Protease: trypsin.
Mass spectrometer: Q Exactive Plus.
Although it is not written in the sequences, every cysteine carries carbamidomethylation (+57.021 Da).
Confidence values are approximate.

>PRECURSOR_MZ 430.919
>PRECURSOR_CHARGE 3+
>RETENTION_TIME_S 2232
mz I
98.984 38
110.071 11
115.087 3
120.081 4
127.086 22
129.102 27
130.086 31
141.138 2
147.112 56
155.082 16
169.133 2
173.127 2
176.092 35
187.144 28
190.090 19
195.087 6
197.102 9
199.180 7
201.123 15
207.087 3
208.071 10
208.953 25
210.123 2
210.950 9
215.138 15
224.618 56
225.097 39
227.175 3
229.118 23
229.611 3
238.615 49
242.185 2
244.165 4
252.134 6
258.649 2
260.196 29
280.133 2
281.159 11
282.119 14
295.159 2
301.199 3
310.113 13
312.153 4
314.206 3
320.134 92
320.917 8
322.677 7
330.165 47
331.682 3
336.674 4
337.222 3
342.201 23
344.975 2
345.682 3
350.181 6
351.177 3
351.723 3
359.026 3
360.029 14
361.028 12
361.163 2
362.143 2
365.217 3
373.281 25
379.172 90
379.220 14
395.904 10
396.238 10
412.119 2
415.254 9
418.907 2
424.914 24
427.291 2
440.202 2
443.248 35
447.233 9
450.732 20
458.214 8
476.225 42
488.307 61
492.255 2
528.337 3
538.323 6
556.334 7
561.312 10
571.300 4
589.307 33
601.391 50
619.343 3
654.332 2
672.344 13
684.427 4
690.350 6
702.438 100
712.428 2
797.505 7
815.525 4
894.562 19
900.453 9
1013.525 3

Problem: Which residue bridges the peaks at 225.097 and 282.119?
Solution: The spacing of 57.022 matches glycine (G), whose residue mass is 57.021.

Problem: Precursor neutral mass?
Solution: 1289.735 Da, i.e. (m/z − 1.00728) × 3.

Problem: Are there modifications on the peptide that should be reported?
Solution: No.

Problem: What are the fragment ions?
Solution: 702.438 [y6], 379.172 [b4], 488.307 [y4], 147.112 [y1], 601.391 [y5], 238.615 [b5^2], 330.165 [int(TLD)], 476.225 [b5], 225.097 [b2], 443.248 [int(LTLD)], 589.307 [b6], 130.086 [y1-17], 260.196 [y2], 187.144 [y3^2], 129.102 [y1-18], 373.281 [y3], 424.914 [precursor-18^3], 229.118 [int(LD)], 342.201 [int(LDL)], 127.086 [int(GP-28)], 450.732 [b9-18^2], 190.090 [b4^2], 894.562 [y8-18], 155.082 [int(GP)], 201.123 [int(LD-28)], 215.138 [int(LT)], 282.119 [b3], 672.344 [b7-18], 110.071 [imm(H)], 561.312 [a6], 197.102 [a2], 900.453 [b9-18], 458.214 [b5-18], 199.180 [int(LI-28)], 797.505 [y7-18], 252.134 [int(GPP)], 690.350 [b7], 195.087 [int(HG)], 815.525 [y7], 571.300 [b6-18], 312.153 [int(TLD-18)], 684.427 [y6-18], 336.674 [b7-18^2], 229.611 [b5-18^2], 345.682 [b7^2], 227.175 [int(LI)], 207.087 [b2-18], 365.217 [int(GPPL)], 301.199 [y5^2], 351.177 [a4], 351.723 [y6^2], 361.163 [b4-18], 242.185 [y2-18], 295.159 [b6^2]

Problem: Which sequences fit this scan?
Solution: SHGPPLTLDLIK
Confidence: almost certain, 99%

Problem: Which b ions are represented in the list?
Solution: b2, b3, b4, b5, b6 and b7.